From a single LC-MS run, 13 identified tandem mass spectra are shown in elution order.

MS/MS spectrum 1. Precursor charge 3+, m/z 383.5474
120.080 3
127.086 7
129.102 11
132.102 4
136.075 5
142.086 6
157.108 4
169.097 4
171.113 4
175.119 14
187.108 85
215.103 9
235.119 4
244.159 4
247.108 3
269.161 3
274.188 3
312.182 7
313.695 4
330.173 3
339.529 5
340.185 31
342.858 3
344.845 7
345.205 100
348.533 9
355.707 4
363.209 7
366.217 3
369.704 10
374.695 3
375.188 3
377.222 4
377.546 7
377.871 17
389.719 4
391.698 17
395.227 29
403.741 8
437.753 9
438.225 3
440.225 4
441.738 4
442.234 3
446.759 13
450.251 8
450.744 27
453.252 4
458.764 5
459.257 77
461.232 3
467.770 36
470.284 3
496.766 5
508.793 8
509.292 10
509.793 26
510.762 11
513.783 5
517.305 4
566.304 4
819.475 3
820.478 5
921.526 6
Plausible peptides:
#1 DVQYRGRVR: 99%
PTMs: none | Error: -0.6 ppm | Taxon: Homo sapiens
What each peak is: 175.119 (y1), 274.188 (y2), 244.159 (y4^2), 403.741 (y6^2), 467.770 (y7^2), 312.182 (y7^3), 517.305 (y8^2), 345.205 (y8^3), 215.103 (b2), 438.225 (b7^2), 157.108 (y1-H2O), 470.284 (y4-NH3), 313.695 (y5-NH3^2), 395.227 (y6-NH3^2), 459.257 (y7-NH3^2), 508.793 (y8-NH3^2), 187.108 (a2), 377.546 (prec-H2O^3), 377.871 (prec-NH3^3), 136.075 (imm Y)

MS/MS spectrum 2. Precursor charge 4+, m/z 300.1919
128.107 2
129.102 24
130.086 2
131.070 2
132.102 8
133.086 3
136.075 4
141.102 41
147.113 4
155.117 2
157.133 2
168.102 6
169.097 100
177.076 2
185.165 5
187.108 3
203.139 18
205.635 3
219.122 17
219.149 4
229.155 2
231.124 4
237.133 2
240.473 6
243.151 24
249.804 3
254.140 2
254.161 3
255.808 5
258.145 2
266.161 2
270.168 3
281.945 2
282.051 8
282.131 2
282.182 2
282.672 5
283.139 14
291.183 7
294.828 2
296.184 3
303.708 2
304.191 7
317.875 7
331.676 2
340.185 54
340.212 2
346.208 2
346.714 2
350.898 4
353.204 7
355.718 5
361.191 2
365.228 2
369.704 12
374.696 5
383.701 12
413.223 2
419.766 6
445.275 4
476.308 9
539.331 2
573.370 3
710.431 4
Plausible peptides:
#1 FVLKHKVAQK: 90%
PTMs: none | Error: -0.7 ppm | Taxon: Homo sapiens
What each peak is: 147.113 (y1), 346.208 (y3), 445.275 (y4), 573.370 (y5), 710.431 (y6), 355.718 (y6^2), 419.766 (y7^2), 476.308 (y8^2), 317.875 (y8^3), 350.898 (y9^3), 129.102 (y1-H2O), 130.086 (y1-NH3), 258.145 (y2-NH3), 304.191 (b5-H2O^2), 219.149 (a2)

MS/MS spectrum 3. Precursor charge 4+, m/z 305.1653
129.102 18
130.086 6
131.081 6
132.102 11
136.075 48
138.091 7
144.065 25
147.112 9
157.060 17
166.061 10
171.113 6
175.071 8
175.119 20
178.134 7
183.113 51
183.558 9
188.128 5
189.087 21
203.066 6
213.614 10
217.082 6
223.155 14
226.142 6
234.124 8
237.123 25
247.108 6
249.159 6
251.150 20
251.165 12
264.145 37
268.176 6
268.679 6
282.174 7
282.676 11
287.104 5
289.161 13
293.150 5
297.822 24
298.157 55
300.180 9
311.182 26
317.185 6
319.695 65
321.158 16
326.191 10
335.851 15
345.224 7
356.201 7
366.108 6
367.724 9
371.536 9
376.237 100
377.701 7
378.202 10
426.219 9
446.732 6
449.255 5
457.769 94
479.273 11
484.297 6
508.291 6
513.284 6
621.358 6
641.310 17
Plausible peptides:
#1 SDTYLHRVAR: 99%
PTMs: none | Error: +0.7 ppm
What each peak is: 175.119 (y1), 345.224 (y3), 251.165 (y4^2), 319.695 (y5^2), 376.237 (y6^2), 457.769 (y7^2), 508.291 (y8^2), 203.066 (b2), 484.297 (y4-NH3), 621.358 (y5-NH3), 311.182 (y5-NH3^2), 367.724 (y6-NH3^2), 449.255 (y7-NH3^2), 175.071 (a2), 171.113 (internal VA), 189.087 (internal DT-CO), 217.082 (internal DT), 223.155 (internal LH-CO), 251.150 (internal LH), 378.202 (internal TYL), 136.075 (imm Y)

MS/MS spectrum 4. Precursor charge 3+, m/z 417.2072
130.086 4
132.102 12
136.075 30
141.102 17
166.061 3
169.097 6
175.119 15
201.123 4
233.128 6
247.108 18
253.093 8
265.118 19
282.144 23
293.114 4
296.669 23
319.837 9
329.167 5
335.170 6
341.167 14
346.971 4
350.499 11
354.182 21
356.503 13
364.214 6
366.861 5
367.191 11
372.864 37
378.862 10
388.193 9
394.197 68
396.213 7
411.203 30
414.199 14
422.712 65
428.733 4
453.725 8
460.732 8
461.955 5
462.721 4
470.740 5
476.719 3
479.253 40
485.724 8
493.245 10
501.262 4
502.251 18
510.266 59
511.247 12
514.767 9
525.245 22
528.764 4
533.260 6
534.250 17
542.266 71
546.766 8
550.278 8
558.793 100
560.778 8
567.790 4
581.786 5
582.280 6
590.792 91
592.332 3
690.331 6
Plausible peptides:
#1 EYIHDFNRR: 99%
PTMs: none | Error: -0.2 ppm | Taxon: Homo sapiens
What each peak is: 175.119 (y1), 592.332 (y4), 296.669 (y4^2), 354.182 (y5^2), 422.712 (y6^2), 282.144 (y6^3), 479.253 (y7^2), 319.837 (y7^3), 293.114 (b2), 690.331 (y5-NH3), 414.199 (y6-NH3^2), 470.740 (y7-NH3^2), 525.245 (b4-H2O), 265.118 (a2), 411.203 (prec-H2O^3), 136.075 (imm Y)

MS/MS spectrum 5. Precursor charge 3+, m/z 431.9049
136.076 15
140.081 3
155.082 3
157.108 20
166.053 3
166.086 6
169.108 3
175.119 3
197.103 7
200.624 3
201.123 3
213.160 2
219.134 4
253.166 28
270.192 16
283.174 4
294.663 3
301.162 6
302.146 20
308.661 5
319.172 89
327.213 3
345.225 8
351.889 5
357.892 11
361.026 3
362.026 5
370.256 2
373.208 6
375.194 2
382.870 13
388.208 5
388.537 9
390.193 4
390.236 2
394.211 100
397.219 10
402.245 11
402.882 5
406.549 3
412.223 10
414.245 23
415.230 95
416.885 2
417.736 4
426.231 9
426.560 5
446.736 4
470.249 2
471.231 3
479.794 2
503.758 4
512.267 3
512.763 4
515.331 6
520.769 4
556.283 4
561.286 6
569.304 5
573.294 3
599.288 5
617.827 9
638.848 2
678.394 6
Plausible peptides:
#1 RSRSEYLNRL: 90%
PTMs: none | Error: -1.6 ppm | Taxon: Homo sapiens
What each peak is: 402.245 (y3), 515.331 (y4), 678.394 (y5), 569.304 (y9^2), 200.624 (b3^2), 308.661 (b5^2), 390.193 (b6^2), 446.736 (b7^2), 503.758 (b8^2), 270.192 (y2-H2O), 470.249 (b4-NH3), 599.288 (b5-NH3), 573.294 (b9-NH3^2), 426.231 (prec-NH3^3), 136.076 (imm Y)

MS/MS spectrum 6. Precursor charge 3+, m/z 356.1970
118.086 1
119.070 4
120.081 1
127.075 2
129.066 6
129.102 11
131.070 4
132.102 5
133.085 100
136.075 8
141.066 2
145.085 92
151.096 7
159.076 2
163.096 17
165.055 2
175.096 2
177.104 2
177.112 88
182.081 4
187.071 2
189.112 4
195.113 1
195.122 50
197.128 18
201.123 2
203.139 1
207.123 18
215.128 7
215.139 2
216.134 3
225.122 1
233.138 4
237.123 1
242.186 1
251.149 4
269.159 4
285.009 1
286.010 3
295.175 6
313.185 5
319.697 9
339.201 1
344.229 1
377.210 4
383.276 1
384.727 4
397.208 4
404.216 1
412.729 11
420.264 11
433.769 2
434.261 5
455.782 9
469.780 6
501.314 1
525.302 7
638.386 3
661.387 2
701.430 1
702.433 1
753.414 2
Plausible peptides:
#1 EIADIKSKY: 90%
PTMs: none | Error: -1.4 ppm | Taxon: Homo sapiens
What each peak is: 182.081 (y1), 397.208 (y3), 525.302 (y4), 638.386 (y5), 319.697 (y5^2), 753.414 (y6), 377.210 (y6^2), 412.729 (y7^2), 313.185 (y8^3), 404.216 (y7-NH3^2), 225.122 (b2-H2O), 215.139 (a2), 136.075 (imm Y)

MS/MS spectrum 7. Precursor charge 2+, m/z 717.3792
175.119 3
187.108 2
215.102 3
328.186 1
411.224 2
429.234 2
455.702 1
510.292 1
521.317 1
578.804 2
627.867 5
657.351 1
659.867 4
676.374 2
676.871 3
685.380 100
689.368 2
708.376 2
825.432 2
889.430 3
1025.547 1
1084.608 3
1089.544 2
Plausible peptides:
#1 DVITVSNGGRIM[Oxidation]R: 90%
PTMs: oxidation on M12 | Error: -1.3 ppm | Taxon: Homo sapiens
What each peak is: 175.119 (y1), 659.867 (y12^2), 215.102 (b2), 328.186 (b3), 429.234 (b4), 889.430 (y8-NH3), 1089.544 (y10-NH3), 627.867 (y12-CH4SO^2), 411.224 (b4-H2O), 510.292 (b5-H2O), 187.108 (a2), 685.380 (prec-CH4SO^2), 708.376 (prec-H2O^2)

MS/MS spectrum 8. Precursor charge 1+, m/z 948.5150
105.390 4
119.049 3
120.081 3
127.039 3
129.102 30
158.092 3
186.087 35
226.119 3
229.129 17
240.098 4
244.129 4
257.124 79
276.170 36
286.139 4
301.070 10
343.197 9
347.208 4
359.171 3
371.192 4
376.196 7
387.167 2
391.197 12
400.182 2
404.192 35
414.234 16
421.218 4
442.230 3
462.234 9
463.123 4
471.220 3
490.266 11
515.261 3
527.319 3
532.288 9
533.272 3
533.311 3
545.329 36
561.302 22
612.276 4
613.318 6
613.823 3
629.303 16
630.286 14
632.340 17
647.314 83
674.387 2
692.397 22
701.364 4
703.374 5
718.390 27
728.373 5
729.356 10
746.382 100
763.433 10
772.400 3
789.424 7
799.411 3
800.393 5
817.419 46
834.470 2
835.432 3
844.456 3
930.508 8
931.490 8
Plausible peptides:
#1 NAAFKDVAL: 99%
PTMs: none | Error: +0.1 ppm
What each peak is: 545.329 (y5), 692.397 (y6), 763.433 (y7), 834.470 (y8), 186.087 (b2), 257.124 (b3), 404.192 (b4), 532.288 (b5), 647.314 (b6), 746.382 (b7), 817.419 (b8), 527.319 (y5-H2O), 674.387 (y6-H2O), 387.167 (b4-NH3), 515.261 (b5-NH3), 629.303 (b6-H2O), 630.286 (b6-NH3), 728.373 (b7-H2O), 729.356 (b7-NH3), 799.411 (b8-H2O), 800.393 (b8-NH3), 158.092 (a2), 229.129 (a3), 376.196 (a4), 718.390 (a7), 789.424 (a8), 930.508 (prec-H2O), 931.490 (prec-NH3), 244.129 (internal KD), 276.170 (internal FK), 286.139 (internal DVA), 343.197 (internal KDV), 347.208 (internal AFK), 391.197 (internal FKD), 414.234 (internal KDVA), 462.234 (internal AFKD), 490.266 (internal FKDV), 120.081 (imm F)

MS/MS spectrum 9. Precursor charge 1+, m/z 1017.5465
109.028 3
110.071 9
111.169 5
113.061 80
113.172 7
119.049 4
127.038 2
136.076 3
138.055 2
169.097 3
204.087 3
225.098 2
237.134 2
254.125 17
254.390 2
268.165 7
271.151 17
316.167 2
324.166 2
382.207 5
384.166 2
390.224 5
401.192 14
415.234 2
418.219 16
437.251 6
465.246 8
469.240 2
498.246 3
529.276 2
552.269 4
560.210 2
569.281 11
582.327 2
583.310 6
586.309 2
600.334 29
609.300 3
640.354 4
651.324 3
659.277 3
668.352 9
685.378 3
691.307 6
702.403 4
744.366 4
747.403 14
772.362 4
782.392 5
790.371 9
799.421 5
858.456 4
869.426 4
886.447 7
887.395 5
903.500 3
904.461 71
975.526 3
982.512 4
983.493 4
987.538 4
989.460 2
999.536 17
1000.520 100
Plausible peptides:
#1 NRFPAVNSL: 99%
PTMs: none | Error: -1.1 ppm | Taxon: Homo sapiens
What each peak is: 600.334 (y6), 747.403 (y7), 903.500 (y8), 271.151 (b2), 418.219 (b3), 586.309 (b5), 685.378 (b6), 799.421 (b7), 886.447 (b8), 582.327 (y6-H2O), 583.310 (y6-NH3), 498.246 (b4-NH3), 569.281 (b5-NH3), 668.352 (b6-NH3), 782.392 (b7-NH3), 869.426 (b8-NH3), 390.224 (a3), 858.456 (a8), 999.536 (prec-H2O), 1000.520 (prec-NH3), 169.097 (internal PA), 268.165 (internal PAV), 316.167 (internal FPA), 382.207 (internal PAVN), 415.234 (internal FPAV), 469.240 (internal PAVNS)

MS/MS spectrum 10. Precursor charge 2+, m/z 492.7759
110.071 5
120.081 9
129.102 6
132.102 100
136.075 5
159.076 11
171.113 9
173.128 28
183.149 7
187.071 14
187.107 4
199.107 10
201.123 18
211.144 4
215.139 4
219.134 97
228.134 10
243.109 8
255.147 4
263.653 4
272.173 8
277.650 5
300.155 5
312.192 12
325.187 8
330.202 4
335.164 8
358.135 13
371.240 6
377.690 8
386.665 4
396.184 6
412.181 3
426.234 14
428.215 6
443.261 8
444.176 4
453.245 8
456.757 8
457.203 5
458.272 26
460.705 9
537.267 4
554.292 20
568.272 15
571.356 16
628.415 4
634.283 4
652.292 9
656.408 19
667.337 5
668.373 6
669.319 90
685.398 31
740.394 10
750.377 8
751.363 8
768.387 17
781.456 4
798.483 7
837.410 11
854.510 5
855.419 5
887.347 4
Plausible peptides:
#1 DALNLSVPR: 99%
PTMs: none | Error: -2.8 ppm | Taxon: Homo sapiens
What each peak is: 272.173 (y2), 371.240 (y3), 458.272 (y4), 571.356 (y5), 685.398 (y6), 798.483 (y7), 187.071 (b2), 300.155 (b3), 255.147 (y2-NH3), 668.373 (y6-NH3), 781.456 (y7-NH3), 396.184 (b4-H2O), 159.076 (a2)

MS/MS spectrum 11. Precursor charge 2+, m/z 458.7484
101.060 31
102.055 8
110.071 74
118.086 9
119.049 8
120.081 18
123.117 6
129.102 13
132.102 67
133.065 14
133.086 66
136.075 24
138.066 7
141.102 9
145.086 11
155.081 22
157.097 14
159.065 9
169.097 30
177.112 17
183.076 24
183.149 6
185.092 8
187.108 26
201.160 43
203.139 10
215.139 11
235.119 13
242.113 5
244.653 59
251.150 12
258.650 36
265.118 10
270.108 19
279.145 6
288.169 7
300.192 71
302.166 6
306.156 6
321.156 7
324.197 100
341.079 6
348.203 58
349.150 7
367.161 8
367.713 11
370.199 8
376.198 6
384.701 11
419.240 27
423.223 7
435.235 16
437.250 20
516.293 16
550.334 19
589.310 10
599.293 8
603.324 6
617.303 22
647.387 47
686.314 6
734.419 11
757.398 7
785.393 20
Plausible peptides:
#1 [Gln->pyro-Glu]-QASPLHPAL: 99%
PTMs: cyclisation to pyroglutamate on the N-terminus | Error: +0.9 ppm | Taxon: Homo sapiens
What each peak is: 132.102 (y1), 203.139 (y2), 300.192 (y3), 437.250 (y4), 550.334 (y5), 647.387 (y6), 324.197 (y6^2), 734.419 (y7), 367.713 (y7^2), 183.076 (b2), 270.108 (b3), 367.161 (b4), 617.303 (b6), 785.393 (b8), 419.240 (y4-H2O), 349.150 (b4-H2O), 599.293 (b6-H2O), 155.081 (a2), 242.113 (a3), 589.310 (a6), 757.398 (a8), 141.102 (internal PA-CO), 157.097 (internal SP-CO), 169.097 (internal PA), 185.092 (internal SP), 235.119 (internal HP), 251.150 (internal LH), 306.156 (internal HPA), 348.203 (internal PLH), 435.235 (internal SPLH), 516.293 (internal PLHPA), 110.071 (imm H)

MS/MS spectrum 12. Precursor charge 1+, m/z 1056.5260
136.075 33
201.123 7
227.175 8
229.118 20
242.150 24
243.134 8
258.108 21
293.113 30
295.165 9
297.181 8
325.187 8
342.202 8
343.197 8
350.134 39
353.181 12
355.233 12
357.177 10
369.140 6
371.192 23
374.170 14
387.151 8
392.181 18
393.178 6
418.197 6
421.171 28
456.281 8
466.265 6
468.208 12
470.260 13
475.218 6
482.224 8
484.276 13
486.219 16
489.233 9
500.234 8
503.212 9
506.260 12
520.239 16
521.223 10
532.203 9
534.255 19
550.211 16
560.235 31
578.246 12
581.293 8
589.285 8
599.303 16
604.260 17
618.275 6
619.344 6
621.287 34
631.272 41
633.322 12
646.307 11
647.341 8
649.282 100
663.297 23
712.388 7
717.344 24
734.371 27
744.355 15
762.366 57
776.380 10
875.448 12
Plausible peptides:
#1 EVYEGALLY: 99%
PTMs: none | Error: +1.1 ppm | Taxon: Homo sapiens
What each peak is: 295.165 (y2), 229.118 (b2), 392.181 (b3), 521.223 (b4), 578.246 (b5), 649.282 (b6), 762.366 (b7), 875.448 (b8), 647.341 (y6-H2O), 503.212 (b4-H2O), 560.235 (b5-H2O), 631.272 (b6-H2O), 744.355 (b7-H2O), 201.123 (a2), 621.287 (a6), 734.371 (a7), 242.150 (internal GAL), 258.108 (internal EGA), 350.134 (internal YEG), 355.233 (internal GALL), 371.192 (internal EGAL), 421.171 (internal YEGA), 136.075 (imm Y)

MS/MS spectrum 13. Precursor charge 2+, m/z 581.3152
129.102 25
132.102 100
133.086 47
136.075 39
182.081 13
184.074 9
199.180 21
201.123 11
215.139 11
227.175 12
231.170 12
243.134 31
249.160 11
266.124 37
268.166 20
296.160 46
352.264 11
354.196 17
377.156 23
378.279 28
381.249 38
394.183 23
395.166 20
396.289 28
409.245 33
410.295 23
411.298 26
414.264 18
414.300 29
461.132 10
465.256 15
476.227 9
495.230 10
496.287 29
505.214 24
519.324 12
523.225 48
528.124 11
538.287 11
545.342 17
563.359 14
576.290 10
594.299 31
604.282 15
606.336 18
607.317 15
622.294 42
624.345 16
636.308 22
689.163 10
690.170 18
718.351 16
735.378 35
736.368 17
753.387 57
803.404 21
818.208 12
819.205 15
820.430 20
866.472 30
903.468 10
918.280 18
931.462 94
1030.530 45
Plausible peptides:
#1 [Gln->pyro-Glu]-QALLEQHQVL: 99%
PTMs: cyclisation to pyroglutamate on the N-terminus | Error: -2.7 ppm | Taxon: Homo sapiens
What each peak is: 132.102 (y1), 231.170 (y2), 496.287 (y4), 624.345 (y5), 753.387 (y6), 866.472 (y7), 296.160 (b3), 409.245 (b4), 538.287 (b5), 803.404 (b7), 931.462 (b8), 1030.530 (b9), 607.317 (y5-NH3), 735.378 (y6-H2O), 736.368 (y6-NH3), 268.166 (a3), 381.249 (a4), 903.468 (a8), 377.156 (internal EQH-H2O), 394.183 (internal QHQ), 395.166 (internal EQH), 523.225 (internal EQHQ)

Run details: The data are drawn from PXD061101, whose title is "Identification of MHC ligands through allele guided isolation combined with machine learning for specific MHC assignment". Sample species: Homo sapiens. The study tests how the acetonitrile concentration used to elute MHC class I ligands from C18 cartridges changes which ligands are recovered, including modified peptides and allele-specific ligands. Immunoprecipitated MHC eluates from one cell line lysate were split and eluted with 5%, 20%, 35%, 50% acetonitrile or a sequential mix. The data also support a new MHC class I ligand prediction algorithm. Sample details: strain: LP-1; material: cell line MHC class I immunopeptides; extract: 20% acetonitrile C18 elution. Digestion: none; peptides measured without protease treatment. Instrument: Q Exactive (fragmentation by HCD).